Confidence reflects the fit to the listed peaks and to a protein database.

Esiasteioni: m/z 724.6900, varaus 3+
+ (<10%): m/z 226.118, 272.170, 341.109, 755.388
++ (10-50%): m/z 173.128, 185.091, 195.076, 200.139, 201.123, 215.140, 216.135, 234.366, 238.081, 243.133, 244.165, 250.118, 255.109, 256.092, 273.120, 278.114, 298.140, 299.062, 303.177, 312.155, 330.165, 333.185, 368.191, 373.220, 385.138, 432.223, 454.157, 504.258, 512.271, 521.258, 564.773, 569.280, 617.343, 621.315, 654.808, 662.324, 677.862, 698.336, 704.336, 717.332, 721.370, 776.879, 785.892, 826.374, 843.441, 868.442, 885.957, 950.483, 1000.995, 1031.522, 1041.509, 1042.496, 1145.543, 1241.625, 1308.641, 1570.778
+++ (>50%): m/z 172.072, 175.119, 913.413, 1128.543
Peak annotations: 175.119 y1, 303.177 y2, 432.223 y3, 569.280 y4, 826.374 y6, 913.413 y7, 1041.509 y8, 521.258 y8(2+), 1128.543 y9, 564.773 y9(2+), 1241.625 y10, 621.315 y10(2+), 677.862 y11(2+), 721.370 y12(2+), 1570.778 y13, 785.892 y13(2+), 885.957 y15(2+), 950.483 y16(2+), 1000.995 y17(2+), 172.072 b1, 273.120 b2, 255.109 b2-H2O, 256.092 b2-NH3, 385.138 b3-NH3, 173.128 internal-SL-CO, 201.123 internal-SL, 215.140 internal-LE-CO, 216.135 internal-SK, 243.133 internal-LE, 312.155 internal-ESL-H2O, 330.165 internal-ESL
Hits:
  [Carbamyl]-QTESLESLLSKSQEHEQR (confidence 0.99)
Precursor mass error: +1.2 ppm
Backbone bonds with an ion: 15 of 17
Protein match: Cytoskeleton-associated protein 4 (CKAP4, Q07065)
Residues: 430-447
Protein's organism: Homo sapiens
Order taken from the database: S4-L5, Q13-E14

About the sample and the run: The sample originates from Homo sapiens. The sample: material: lung tissue; clinical group: lung squamous cell carcinoma tumor; method: label-free LC-MS/MS, Q Exactive, basic reversed-phase fractionation; fraction: bRPLC fraction 01. Proteins were cut into peptides with trypsin. Acquired with HCD fragmentation.